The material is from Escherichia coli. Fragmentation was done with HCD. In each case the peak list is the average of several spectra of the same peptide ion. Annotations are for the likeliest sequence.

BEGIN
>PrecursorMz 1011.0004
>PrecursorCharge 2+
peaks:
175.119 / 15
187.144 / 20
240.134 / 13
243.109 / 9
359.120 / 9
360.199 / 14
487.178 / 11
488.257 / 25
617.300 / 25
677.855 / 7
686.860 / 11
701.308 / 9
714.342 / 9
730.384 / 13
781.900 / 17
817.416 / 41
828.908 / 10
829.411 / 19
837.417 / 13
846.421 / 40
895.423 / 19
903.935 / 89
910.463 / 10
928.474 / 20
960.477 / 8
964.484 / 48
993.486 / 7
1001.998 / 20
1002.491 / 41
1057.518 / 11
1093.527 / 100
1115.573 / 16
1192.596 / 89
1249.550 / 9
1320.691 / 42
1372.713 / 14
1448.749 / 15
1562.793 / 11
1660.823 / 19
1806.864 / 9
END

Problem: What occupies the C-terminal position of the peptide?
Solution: Residue: arginine (R).

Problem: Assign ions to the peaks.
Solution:
y1 +R 175.119
y3 +GQ 360.199
y4 +Q 488.257
y5 +E 617.300
y6 +I 730.384
y7 +S 817.416
y8 +F 964.484
y9 +E 1093.527
y10 +V 1192.596
y11 +K 1320.691
y12 +Q 1448.749
y13 +N 1562.793
y13++ 781.900
y14++ +E 846.421
y15 +N(deam) 1806.864
y15++ 903.935
y16++ +L 960.477
b6 701.308
b7 +K 829.411
b8 +V 928.474
b9 +E 1057.518
y14-H2O++ 837.417
y15-NH3++ 895.423
b8-H2O 910.463
a2 187.144
parent-H2O++ 1001.998
parent-NH3++ 1002.491
internal-NQ 243.109
internal-N(deam)EN 359.120
internal-N(deam)ENQ 487.178

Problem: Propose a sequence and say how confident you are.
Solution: TLN(deam)ENQKVEFSIEQGQR
Conf.: near certain, 99%
Alternative assignments: none

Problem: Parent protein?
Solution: Cold shock-like protein CspG (cspG, P0A978), residues 44 to 60.

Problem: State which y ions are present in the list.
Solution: y1, y3, y4, y5, y6, y7, y8, y9, y10, y11, y12, y13, y14, y15 and y16.

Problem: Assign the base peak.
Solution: m/z: 1093.527 | Ion: y9 | Description: the last 9 residues (EFSIEQGQR), charge 1+

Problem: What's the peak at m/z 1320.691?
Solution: That's y11 at m/z 1320.691, in other words the last 11 residues (KVEFSIEQGQR), charge 1+.